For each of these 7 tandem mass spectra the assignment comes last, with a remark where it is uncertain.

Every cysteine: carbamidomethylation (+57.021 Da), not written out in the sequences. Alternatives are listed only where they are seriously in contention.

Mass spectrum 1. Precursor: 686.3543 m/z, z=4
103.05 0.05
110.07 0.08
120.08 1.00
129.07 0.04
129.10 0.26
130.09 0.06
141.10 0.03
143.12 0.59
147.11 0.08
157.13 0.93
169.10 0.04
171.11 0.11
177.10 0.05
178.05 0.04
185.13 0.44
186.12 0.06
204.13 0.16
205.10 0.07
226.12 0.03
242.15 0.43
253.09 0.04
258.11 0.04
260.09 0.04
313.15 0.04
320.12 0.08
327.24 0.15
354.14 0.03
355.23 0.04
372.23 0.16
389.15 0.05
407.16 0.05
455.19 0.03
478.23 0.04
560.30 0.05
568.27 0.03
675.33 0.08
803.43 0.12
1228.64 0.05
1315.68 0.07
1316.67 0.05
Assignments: 147.11 [y1 +K]; 204.13 [y2 +G]; 372.23 [y4 +PA]; 560.30 [y6 +TS]; 675.33 [y7 +D]; 803.43 [y8 +K]; 1228.64 [y13]; 1315.68 [y14 +S]; 185.13 [b2 +AL]; 242.15 [b3 +G]; 355.23 [b4 +I]; 129.10 [y1-18]; 130.09 [y1-17]; 186.12 [y2-18]; 157.13 [a2]; 327.24 [a4]; 129.07 [internal AG]; 141.10 [internal PA-28]; 143.12 [internal LG-28]; 169.10 [internal PA]; 171.11 [internal LG]; 177.10 [internal FG-28]; 205.10 [internal FG]; 226.12 [internal PAG]; 253.09 [internal DH]; 260.09 [internal GDS]; 313.15 [internal SPAG]; 320.12 [internal FGD]; 354.14 [internal TDH]; 407.16 [internal FGDS]; 455.19 [internal TTDH]; 110.07 [immonium H]; 120.08 [immonium F]
Sequence: ALGIFGDSVTTDHISPAGSIKDTSPAGK (highly likely, 90%)

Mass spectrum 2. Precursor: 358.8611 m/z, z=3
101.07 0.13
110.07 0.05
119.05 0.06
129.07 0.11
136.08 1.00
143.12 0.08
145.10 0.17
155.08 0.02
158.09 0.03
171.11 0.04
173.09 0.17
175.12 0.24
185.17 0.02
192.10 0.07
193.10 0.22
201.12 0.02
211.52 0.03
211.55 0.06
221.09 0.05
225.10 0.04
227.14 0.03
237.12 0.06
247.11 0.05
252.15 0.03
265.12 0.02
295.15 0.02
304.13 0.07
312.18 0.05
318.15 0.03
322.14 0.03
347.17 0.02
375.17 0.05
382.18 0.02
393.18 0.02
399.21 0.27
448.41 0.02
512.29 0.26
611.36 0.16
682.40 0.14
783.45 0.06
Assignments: 175.12 [y1 +R]; 312.18 [y2 +H]; 399.21 [y3 +S]; 512.29 [y4 +I]; 611.36 [y5 +V]; 682.40 [y6 +A]; 783.45 [y7 +T]; 129.07 [b2 +AG]; 393.18 [b4 +YT]; 158.09 [y1-17]; 295.15 [y2-17]; 382.18 [y3-17]; 375.17 [b4-18]; 101.07 [a2]; 143.12 [internal AV-28]; 145.10 [internal TA-28]; 155.08 [internal TA-18]; 171.11 [internal AV]; 173.09 [internal TA]; 193.10 [internal GY-28]; 201.12 [internal IS]; 221.09 [internal GY]; 225.10 [internal SH]; 237.12 [internal YT-28]; 247.11 [internal YT-18]; 265.12 [internal YT]; 304.13 [internal GYT-18]; 322.14 [internal GYT]; 110.07 [immonium H]; 136.08 [immonium Y]
Sequence: AGYTAVISHR (almost certain, 99%)

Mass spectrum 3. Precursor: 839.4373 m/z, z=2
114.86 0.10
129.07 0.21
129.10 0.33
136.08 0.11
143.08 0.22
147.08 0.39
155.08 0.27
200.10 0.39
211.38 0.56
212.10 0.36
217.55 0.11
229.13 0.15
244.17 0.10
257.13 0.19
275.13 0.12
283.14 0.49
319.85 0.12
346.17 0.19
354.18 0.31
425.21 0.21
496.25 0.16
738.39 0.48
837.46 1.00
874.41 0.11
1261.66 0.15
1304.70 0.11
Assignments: 147.08 [y2 +GA]; 275.13 [y4 +GA]; 346.17 [y5 +A]; 738.39 [b8]; 837.46 [b9 +V]; 1261.66 [b15]; 129.07 [y2-18]; 200.10 [y3-18]; 257.13 [y4-18]; 212.10 [internal PGG]; 283.14 [internal PGGA]; 354.18 [internal PGGAA]; 425.21 [internal PGGAAA]
Sequence: RPGGLAADVPGGAAAAAGAGA (highly likely, 90%)

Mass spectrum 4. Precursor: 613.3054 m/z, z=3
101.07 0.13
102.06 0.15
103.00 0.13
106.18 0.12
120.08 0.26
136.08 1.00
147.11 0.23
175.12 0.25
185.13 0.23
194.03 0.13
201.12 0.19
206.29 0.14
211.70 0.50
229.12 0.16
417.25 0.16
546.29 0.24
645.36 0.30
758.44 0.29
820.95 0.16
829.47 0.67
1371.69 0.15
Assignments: 175.12 [y1 +R]; 417.25 [y3 +EL]; 546.29 [y4 +E]; 645.36 [y5 +V]; 758.44 [y6 +L]; 829.47 [y7 +A]; 102.06 [a1]; 185.13 [internal IA]; 201.12 [internal VE-28]; 229.12 [internal VE]; 101.07 [immonium Q]; 136.08 [immonium Y]
Sequence: EQAM[+15.9949]EQYIALVEELR (highly likely, 90%)

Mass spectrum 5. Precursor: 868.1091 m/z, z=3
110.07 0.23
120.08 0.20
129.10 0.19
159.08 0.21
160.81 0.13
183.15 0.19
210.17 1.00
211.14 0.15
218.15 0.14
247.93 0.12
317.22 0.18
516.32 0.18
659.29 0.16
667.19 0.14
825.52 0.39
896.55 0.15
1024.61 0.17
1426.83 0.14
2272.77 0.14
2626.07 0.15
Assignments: 218.15 [y2 +AK]; 317.22 [y3 +V]; 516.32 [y5 +AQ]; 825.52 [y8 +PIV]; 896.55 [y9 +A]; 1024.61 [y11 +GA]; 659.29 [b6]; 129.10 [y1-18]; 159.08 [internal GT]; 183.15 [internal PI-28]; 211.14 [internal PI]; 110.07 [immonium H]; 120.08 [immonium F]
Sequence: GAHM[+15.9949]VFITAGM[+15.9949]GGGTGTGAAPIVAQVAK (highly likely, 90%)

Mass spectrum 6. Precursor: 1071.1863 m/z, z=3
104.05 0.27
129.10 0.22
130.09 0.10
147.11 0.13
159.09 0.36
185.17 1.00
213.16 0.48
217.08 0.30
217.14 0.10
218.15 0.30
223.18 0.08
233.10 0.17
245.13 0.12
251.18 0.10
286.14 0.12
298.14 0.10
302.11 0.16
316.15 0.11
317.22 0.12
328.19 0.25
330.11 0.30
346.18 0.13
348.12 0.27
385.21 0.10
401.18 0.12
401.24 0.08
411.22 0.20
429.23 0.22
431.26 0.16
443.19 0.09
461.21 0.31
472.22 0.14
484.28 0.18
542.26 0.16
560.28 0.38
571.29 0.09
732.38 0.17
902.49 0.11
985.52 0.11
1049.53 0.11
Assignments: 147.11 [y1 +K]; 218.15 [y2 +A]; 317.22 [y3 +V]; 431.26 [y4 +N]; 732.38 [y7 +TAE]; 902.49 [y9 +GI]; 1049.53 [y10 +M[+15.9949]]; 213.16 [b2 +LV]; 328.19 [b3 +D]; 429.23 [b4 +T]; 560.28 [b5 +M]; 129.10 [y1-18]; 130.09 [y1-17]; 411.22 [b4-18]; 542.26 [b5-18]; 185.17 [a2]; 401.24 [a4]; 217.08 [internal DT]; 217.14 [internal MI-28]; 233.10 [internal TM]; 245.13 [internal MI]; 286.14 [internal DGL]; 298.14 [internal VDT-18]; 302.11 [internal WD]; 316.15 [internal VDT]; 330.11 [internal DTM-18]; 346.18 [internal TMI]; 348.12 [internal DTM]; 385.21 [internal IVDG]; 401.18 [internal WDV]; 461.21 [internal DTMI]; 472.22 [internal DGLW]; 104.05 [immonium M]; 159.09 [immonium W]
Sequence: LVDTMIVDGLWDVYNQYHM[+15.9949]GITAENVAK (about even, 45%); alternatively LVDTMLVDGLWDVYNQYHM[+15.9949]GITAENVAK (about even, 45%)
Leucine and isoleucine cannot be told apart here.

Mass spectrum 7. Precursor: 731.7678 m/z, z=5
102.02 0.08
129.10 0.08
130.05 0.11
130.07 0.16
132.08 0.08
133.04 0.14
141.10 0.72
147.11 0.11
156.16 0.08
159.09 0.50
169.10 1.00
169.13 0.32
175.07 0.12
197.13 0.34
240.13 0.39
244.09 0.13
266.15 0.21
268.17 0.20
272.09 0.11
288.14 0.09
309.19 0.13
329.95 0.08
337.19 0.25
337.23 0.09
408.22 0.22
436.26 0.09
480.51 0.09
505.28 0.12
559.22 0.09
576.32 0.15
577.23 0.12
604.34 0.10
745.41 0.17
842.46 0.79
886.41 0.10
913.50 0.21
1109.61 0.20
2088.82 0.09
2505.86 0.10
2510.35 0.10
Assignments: 147.11 [y1 +K]; 745.41 [y7]; 842.46 [y8 +P]; 913.50 [y9 +A]; 1109.61 [y11 +PV]; 577.23 [b5]; 129.10 [y1-18]; 272.09 [b3-18]; 559.22 [b5-18]; 175.07 [a2]; 240.13 [internal APA]; 244.09 [internal DGA]; 266.15 [internal PAP]; 268.17 [internal APV]; 337.19 [internal PAAP]; 408.22 [internal PAAPA]; 505.28 [internal PAAPAP]; 133.04 [immonium C(cam)]; 159.09 [immonium W]
Sequence: DSSWTPATANALCDGALAPAAPAPAPAPVAPPVVSSEK (about even, 60%); alternatively other (about even, 40%)

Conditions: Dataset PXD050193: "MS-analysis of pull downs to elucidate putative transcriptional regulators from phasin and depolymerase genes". This sample is of Cupriavidus necator H16 origin. Proteins were subjected to digestion with trypsin. Spectra from Q Exactive HF. Charge deconvolution was applied to those fragments whose charge was readable.